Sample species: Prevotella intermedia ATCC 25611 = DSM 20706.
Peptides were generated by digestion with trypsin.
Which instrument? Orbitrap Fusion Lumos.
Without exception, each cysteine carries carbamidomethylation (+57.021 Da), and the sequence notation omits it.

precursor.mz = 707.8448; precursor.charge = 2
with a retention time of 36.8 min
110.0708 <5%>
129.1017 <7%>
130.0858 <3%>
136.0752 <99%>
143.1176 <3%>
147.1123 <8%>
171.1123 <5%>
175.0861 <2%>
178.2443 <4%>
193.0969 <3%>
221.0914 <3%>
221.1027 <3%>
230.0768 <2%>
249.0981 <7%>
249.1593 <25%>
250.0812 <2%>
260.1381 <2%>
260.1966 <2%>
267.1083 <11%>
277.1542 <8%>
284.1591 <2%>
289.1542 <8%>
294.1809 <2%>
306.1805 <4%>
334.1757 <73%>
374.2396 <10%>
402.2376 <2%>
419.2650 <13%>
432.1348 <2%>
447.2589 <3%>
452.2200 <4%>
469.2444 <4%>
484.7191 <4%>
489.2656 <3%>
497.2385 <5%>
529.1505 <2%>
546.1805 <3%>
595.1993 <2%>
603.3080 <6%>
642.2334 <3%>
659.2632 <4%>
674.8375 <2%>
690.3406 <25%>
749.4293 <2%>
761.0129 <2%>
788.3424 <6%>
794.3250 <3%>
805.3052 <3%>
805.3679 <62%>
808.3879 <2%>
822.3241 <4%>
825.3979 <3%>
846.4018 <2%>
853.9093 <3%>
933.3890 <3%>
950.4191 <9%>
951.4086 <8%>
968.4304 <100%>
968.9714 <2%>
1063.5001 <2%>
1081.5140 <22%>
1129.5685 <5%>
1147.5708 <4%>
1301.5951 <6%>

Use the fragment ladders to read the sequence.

For precursor m/z 707.8448 and charge 2+: neutral mass 1413.675 Da.

The y series goes from the C-terminus, and its starting value is water plus a proton (19.018):
y1 147.1123: +128.0945 = K
y2 260.1966: +113.0843 = L/I
y3 374.2396: +114.0430 = N
y4 489.2656: +115.0260 = D
y5 603.3080: +114.0424 = N
y6 690.3406: +87.0326 = S
y7 805.3679: +115.0273 = a mass that would fit D
y8 968.4304: +163.0625 = Y
y9 1081.5140: +113.0836 = L/I
y11 1301.5951: +220.0811 = a gap consistent with G + Y
Last y ion to whole peptide (MH+): 113.09 = L/I

The b-ion series, read from the N-terminus, with a start of 1.007 (one proton):
b2 171.1123: +170.1050 = a gap consistent with A + V, or G + L/I
b3 334.1757: +163.0634 = Y
b4 447.2589: +113.0832 = L/I

Joining the ladders at b 171.1123 and y 1301.5951: 57.02 = G

Together the steps give LGYLY(115.0273 Da)SNDNLK, with each open stretch written as its mass. L = Leu or Ile.

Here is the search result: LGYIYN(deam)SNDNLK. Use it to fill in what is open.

The gap of 115.0273 is N(deam), calculated 115.027.
Its calculated mass is 1413.678 Da, and the precursor gives 1413.675.

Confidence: almost certain
Fragment ions: 129.1017 (y1-H2O), 130.0858 (y1-NH3), 136.0752 (imm Y), 143.1176 (a2), 147.1123 (y1), 171.1123 (b2), 193.0969 (internal GY-CO), 221.0914 (internal GY), 230.0768 (internal ND), 249.1593 (internal YI-CO), 260.1966 (y2), 277.1542 (internal YI), 306.1805 (a3), 334.1757 (b3), 374.2396 (y3), 419.2650 (a4), 432.1348 (internal N(deam)SND), 447.2589 (b4), 484.7191 (y8++), 489.2656 (y4), 497.2385 (internal GYIY), 603.3080 (y5), 690.3406 (y6), 788.3424 (y7-NH3), 805.3679 (y7), 950.4191 (y8-H2O), 951.4086 (y8-NH3), 968.4304 (y8), 1063.5001 (y9-H2O), 1081.5140 (y9), 1301.5951 (y11)